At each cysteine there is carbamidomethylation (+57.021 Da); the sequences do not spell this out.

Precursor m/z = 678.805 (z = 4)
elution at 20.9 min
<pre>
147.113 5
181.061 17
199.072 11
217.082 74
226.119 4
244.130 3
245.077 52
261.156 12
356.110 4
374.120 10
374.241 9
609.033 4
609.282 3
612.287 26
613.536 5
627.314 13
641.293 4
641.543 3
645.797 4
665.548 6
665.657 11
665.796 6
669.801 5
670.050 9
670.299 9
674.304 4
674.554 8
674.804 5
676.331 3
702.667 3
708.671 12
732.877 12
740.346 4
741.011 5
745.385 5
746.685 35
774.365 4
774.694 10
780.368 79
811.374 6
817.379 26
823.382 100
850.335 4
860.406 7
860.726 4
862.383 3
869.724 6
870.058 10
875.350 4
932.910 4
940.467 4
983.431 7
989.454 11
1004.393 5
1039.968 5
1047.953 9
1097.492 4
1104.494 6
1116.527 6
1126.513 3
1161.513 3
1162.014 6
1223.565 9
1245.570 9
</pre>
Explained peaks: y21+++ at 823.38; y20+++ at 780.37; a2 at 217.08; b2 at 245.08; y19+++ at 746.69; y10++ at 612.29; y16+++ at 627.31; y2 at 261.16; y18+++ at 708.67; y12++ at 732.88; y17+++ at 665.66; y8 at 989.45; b3 at 374.12; y3 at 374.24; y10 at 1223.57; parent-NH3++++ at 674.55; y7 at 860.41; y6 at 745.39; y1 at 147.11; parent-NH3++++ isotope at 674.80; parent-H2O++++ at 674.30; y16++ at 940.47; b3-H2O at 356.11; y2-NH3 at 244.13; y11++ at 676.33; b15++ at 862.38; y9 at 1126.51
Leading candidate: DEETNEDSGRDLKPHEDQQDINK (confidence 99%)
Mods: none; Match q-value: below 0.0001

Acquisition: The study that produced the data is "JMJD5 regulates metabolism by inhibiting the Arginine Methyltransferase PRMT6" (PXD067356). Organisms in this study: Homo sapiens and Mus musculus. Recorded for this sample: genotype: JMJD5 catalytically dead mutant. Protein digestion was performed with trypsin. How were the spectra acquired? On Orbitrap Fusion Lumos, using HCD.